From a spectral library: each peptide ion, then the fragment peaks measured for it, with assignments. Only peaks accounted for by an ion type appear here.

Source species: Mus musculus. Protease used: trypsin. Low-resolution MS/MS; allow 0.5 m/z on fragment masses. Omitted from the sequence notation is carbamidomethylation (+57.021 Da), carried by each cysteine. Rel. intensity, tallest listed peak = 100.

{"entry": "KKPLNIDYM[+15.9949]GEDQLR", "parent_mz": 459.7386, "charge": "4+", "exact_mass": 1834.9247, "Mz": [129.10, 136.11, 175.16, 288.23, 405.44, 416.23, 487.05, 531.34, 532.28, 660.38, 717.42, 718.43, 809.56], "ab": [94, 67, 64, 21, 41, 50, 37, 100, 35, 18, 56, 23, 23], "label": ["b2 2+", "imm Y", "y1", "y2", "b7 2+", "y3", "b8 2+", "y4", "y4 iso1", "y5", "y6", "y6 iso1", "b7"]}
Posterior probability: 0.99

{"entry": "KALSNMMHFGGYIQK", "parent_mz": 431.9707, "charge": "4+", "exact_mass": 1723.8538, "Mz": [104.13, 110.14, 120.10, 129.14, 136.06, 147.06, 157.12, 200.11, 257.14, 258.11, 275.15, 285.16, 313.26, 388.27, 400.16, 475.24, 514.27, 587.97, 665.39, 812.49], "ab": [15, 67, 31, 99, 100, 22, 37, 9, 36, 53, 23, 15, 12, 28, 15, 14, 8, 10, 9, 11], "label": ["imm M", "imm H", "imm F", "y1-H2O", "imm Y", "y1", "b3 2+", "b2", "y2-H2O", "b5 2+ or y2-NH3", "y2", "a3", "b3", "y3", "b4", "y8 2+", "b5", "b11 2+", "y6", "y7"]}
Posterior probability: 0.99

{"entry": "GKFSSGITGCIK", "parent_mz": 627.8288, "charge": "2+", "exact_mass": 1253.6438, "Mz": [120.07, 129.08, 147.06, 169.07, 186.11, 260.14, 315.14, 333.22, 420.22, 477.28, 478.30, 578.24, 579.31, 677.35, 748.43, 749.43, 778.58, 835.48, 904.51, 922.49, 923.49, 1051.58, 1052.52, 1069.60, 1070.57], "ab": [14, 100, 13, 12, 43, 7, 19, 18, 11, 18, 5, 30, 6, 6, 21, 8, 4, 25, 5, 50, 23, 4, 5, 38, 24], "label": ["imm F", "y1-H2O", "y1", "b2-NH3", "b2", "y2", "b3-H2O", "b3", "y3 or b4", "y4", "y4 iso1", "y5", "y5 iso1", "b7", "y7", "y7 iso1", "b8", "y8 or b9", "y9-H2O", "y9", "y9 iso1", "y10-H2O", "y10-NH3", "y10", "y10 iso1"]}
Posterior probability: 0.99